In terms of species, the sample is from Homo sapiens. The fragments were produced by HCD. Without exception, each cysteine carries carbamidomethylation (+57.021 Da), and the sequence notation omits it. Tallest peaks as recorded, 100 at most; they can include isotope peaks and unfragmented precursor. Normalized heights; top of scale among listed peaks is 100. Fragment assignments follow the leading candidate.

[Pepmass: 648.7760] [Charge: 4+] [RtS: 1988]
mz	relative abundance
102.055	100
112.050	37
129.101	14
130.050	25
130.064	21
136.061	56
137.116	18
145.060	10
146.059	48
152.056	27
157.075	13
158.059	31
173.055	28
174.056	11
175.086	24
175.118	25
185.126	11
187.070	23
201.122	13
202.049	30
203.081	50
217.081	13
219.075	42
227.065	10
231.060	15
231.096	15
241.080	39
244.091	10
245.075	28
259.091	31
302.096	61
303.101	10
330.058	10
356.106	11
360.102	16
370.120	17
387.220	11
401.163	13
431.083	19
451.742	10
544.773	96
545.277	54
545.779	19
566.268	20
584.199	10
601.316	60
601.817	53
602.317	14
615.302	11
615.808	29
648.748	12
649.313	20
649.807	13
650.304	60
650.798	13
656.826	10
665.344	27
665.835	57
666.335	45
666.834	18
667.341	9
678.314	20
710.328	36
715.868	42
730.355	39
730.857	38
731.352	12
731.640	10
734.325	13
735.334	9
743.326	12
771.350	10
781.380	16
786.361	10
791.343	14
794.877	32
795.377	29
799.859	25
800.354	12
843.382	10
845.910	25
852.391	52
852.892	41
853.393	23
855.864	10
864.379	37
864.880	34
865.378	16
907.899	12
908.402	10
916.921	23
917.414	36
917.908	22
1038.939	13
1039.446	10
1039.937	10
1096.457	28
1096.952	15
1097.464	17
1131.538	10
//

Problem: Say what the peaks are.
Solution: 175.118 -> y1 +R, 387.220 -> y6++, 451.742 -> y7++ +E, 544.773 -> y9++ +GE, 601.316 -> y10++ +L, 665.835 -> y11++ +E, 730.355 -> y12++ +E, 794.877 -> y13++ +E, 852.391 -> y14++ +D, 1038.939 -> y17++ +DEE, 1096.457 -> y18++ +D, 173.055 -> b2 +DG, 302.096 -> b3 +E, 401.163 -> b4 +V, 656.826 -> y11-H2O++, 786.361 -> y13-NH3++, 843.382 -> y14-H2O++, 907.899 -> y15-H2O++, 145.060 -> a2, 360.102 -> int(DDE), 102.055 -> imm(E), 303.101 -> b3 isotope, 545.277 -> y9++ isotope, 545.779 -> y9++ 2nd isotope, 601.817 -> y10++ isotope, 602.317 -> y10++ 2nd isotope, 666.335 -> y11++ isotope, 666.834 -> y11++ 2nd isotope, 667.341 -> y11++ 3rd isotope, 730.857 -> y12++ isotope, 795.377 -> y13++ isotope, 852.892 -> y14++ isotope, 853.393 -> y14++ 2nd isotope, 908.402 -> y15-H2O++ isotope, 1039.446 -> y17++ isotope, 1096.952 -> y18++ isotope

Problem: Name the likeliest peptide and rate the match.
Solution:
* DGEVDDEEDEEELGEEERGQKR (99%)

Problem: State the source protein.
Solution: Acidic leucine-rich nuclear phosphoprotein 32 family member A (ANP32A, P39687), residues 216 to 237.